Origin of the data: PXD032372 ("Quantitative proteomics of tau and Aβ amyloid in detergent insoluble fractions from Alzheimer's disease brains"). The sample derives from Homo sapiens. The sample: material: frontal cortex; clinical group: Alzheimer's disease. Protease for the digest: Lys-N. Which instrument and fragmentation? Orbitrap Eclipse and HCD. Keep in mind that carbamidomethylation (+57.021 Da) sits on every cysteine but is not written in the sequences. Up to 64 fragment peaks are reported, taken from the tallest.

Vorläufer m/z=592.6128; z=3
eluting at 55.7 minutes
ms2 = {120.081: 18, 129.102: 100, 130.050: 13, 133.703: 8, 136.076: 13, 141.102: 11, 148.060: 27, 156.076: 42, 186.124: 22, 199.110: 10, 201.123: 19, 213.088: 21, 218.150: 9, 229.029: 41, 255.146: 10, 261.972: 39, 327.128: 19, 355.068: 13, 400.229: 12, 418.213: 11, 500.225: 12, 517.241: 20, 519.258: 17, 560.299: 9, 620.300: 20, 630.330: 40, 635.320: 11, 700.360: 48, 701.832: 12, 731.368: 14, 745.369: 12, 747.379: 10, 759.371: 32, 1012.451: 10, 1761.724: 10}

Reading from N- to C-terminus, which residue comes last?
That is histidine (H).

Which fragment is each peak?
ion	m/z
y1	156.076
y2	255.146
y3	418.213
y4	519.258
y5	620.300
b4	517.241
b5	630.330
b6	759.371
b4-NH3	500.225
internal PDN	327.128
Imm-Y	136.076

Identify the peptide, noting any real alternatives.
#1 KCIDLEPDNATTYVH, probability 99%

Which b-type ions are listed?
b4, b5 and b6.

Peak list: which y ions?
y1, y2, y3, y4 and y5.

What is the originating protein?
Mitochondrial import receptor subunit TOM70 (TOMM70, O94826), residues 501 to 515.